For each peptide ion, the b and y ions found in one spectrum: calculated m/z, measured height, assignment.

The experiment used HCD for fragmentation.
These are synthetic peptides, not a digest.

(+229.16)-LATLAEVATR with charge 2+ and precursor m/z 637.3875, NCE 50
175.1190 100 y1+
276.1666 10 y2+
343.2543 50 b1+
347.2037 8 y3+
414.2914 33 b2+
446.2722 21 y4+
515.3391 56 b3+
575.3148 5 y5+
628.4232 44 b4+
646.3519 4 y6+
699.4603 35 b5+
828.5028 20 b6+
931.5208 3 y9+

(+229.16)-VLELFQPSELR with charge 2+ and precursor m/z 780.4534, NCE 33
175.1190 51 y1+
288.2030 84 y2+
329.2386 95 b1+
417.2456 3 y3+
442.3227 39 b2+
504.2776 2 y4+
571.3653 76 b3+
601.3304 40 y5+
684.4493 66 b4+
729.3890 17 y6+
831.5178 57 b5+
876.4574 39 y7+
959.5764 85 b6+
989.5414 49 y8+
1118.5841 46 y9+
1143.6611 4 b8+
1231.6681 100 y10+
1272.7037 24 b9+
1385.7878 11 b10+

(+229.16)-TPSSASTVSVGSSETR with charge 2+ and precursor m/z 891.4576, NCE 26
175.1190 7 y1+
276.1666 31 y2+
331.2179 100 b1+
515.3027 4 b3+
602.3347 7 b4+
636.2947 8 y6+
673.3718 6 b5+
726.3522 33 y15++
760.4039 3 b6+
822.3952 10 y8+
861.4515 6 b7+
921.4636 4 y9+
960.5200 10 b8+
1022.5113 4 y10+
1047.5520 3 b9+
1109.5433 7 y11+
1146.6204 9 b10+
1180.5804 6 y12+
1203.6418 3 b11+
1354.6445 4 y14+
1451.6973 95 y15+
1506.7485 17 b14+

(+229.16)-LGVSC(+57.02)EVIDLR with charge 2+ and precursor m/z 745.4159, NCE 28
175.1190 2 y1+
288.2030 36 y2+
343.2543 3 b1+
499.3441 2 b3+
615.3824 1 y5+
746.4068 100 b5+
875.4494 2 b6+
974.5178 1 b7+
1147.5776 2 y10+
1202.6288 13 b9+

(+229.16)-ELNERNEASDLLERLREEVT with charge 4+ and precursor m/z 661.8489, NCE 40
120.0655 11 y1+
219.1339 3 y2+
359.2128 14 b1+
436.2454 11 b5++
451.7563 8 y7++
472.2969 10 b2+
493.2668 5 b6++
557.7881 9 b7++
586.3398 13 b3+
593.3067 6 b8++
629.3617 42 y10++
633.3203 3 y5+
633.6638 3 b14+++
636.8227 31 b9++
671.3585 3 b15+++
694.3362 100 b10++
715.3824 13 b4+
730.3912 6 y12++
746.4043 8 y6+
750.8782 12 b11++
762.7277 6 y19+++
765.9097 12 y13++
766.4064 10 b17+++
807.4202 7 b12++
809.4206 4 b18+++
830.4310 20 y14++
871.9415 4 b13++
887.4525 7 y15++
902.5054 4 y7+

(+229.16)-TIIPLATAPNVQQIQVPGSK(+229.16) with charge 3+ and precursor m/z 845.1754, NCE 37
309.1946 4 y4++
331.2179 4 b1+
376.2757 11 y1+
444.3019 12 b2+
463.3078 3 y2+
520.3292 5 y3+
557.3860 44 b3+
617.3820 100 y4+
654.4388 1 b4+
716.4504 12 y5+
767.5228 10 b5+
838.5599 13 b6+
939.6076 13 b7+
957.5930 5 y7+
1010.6448 27 b8+
1085.6516 2 y8+
1213.7102 1 y9+
1221.7405 3 b10+
1320.8088 3 b11+
1448.8674 1 b12+

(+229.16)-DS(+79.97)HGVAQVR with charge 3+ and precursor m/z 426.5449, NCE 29
175.1190 12 y1+
274.1874 5 y2+
315.1901 1 y6++
325.1309 32 b3++
345.1971 16 b1+
353.6416 31 b4++
383.7196 3 y7++
402.2459 16 y3+
403.1758 8 b5++
438.6943 3 b6++
467.2188 2 y8++
473.2831 100 y4+
502.7236 3 b7++
572.3515 29 y5+
629.3729 66 y6+
706.2759 2 b4+